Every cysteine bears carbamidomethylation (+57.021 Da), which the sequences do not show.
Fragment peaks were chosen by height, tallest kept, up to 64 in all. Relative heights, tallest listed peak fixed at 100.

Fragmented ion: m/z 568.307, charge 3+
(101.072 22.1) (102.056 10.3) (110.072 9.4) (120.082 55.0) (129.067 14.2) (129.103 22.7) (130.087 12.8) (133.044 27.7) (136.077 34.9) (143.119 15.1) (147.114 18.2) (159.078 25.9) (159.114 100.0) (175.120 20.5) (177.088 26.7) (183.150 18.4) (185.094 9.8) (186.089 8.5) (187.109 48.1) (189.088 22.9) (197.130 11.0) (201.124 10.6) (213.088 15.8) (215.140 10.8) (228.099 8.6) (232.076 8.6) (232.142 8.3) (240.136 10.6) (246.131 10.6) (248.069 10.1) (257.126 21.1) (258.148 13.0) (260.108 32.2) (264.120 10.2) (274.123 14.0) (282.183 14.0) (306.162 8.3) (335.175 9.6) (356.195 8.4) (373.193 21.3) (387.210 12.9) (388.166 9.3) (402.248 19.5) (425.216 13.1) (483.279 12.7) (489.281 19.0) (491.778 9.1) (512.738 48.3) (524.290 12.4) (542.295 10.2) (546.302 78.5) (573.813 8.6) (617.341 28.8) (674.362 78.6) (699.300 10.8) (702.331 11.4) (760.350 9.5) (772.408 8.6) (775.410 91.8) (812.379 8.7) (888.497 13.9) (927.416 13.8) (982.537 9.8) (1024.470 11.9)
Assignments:
101.072: imm. Q
129.067: AG internal
133.044: imm. C(cam)
159.078: TG internal
159.114: a2
175.120: y1
186.089: GQ internal
187.109: b2
197.130: IT-H2O internal
215.140: IT internal
232.142: y2
240.136: b3-H2O
246.131: CL-CO internal
257.126: AGQ internal
258.148: b3
260.108: VC internal
274.123: CL internal
356.195: VAGQ internal
373.193: VCL internal
387.210: CLI internal
388.166: QVC internal
402.248: y4
425.216: b5-H2O
489.281: y5
524.290: b6-H2O
542.295: b6
546.302: y6
617.341: y7
674.362: y8
702.331: b7
775.410: y9
888.497: y10
Peptide matches:
1) SVAGQVCLITGAGSGLGR [high]
Elemental formula: C70H123N23O24S
Matched intensity: 62%
Source protein: Retinol dehydrogenase 10 (RDH10, Q8IZV5)
Location: 33-50
Taxon: Homo sapiens
Stretches of unproven order: S1-V2, G4-V6, G15-L16

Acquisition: Biological source: Homo sapiens. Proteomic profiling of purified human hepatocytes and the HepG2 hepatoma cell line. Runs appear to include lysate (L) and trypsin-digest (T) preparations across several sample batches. Sample details: method: Q Exactive, LC-MS/MS. The digesting enzyme was trypsin. Fragmentation technique: HCD.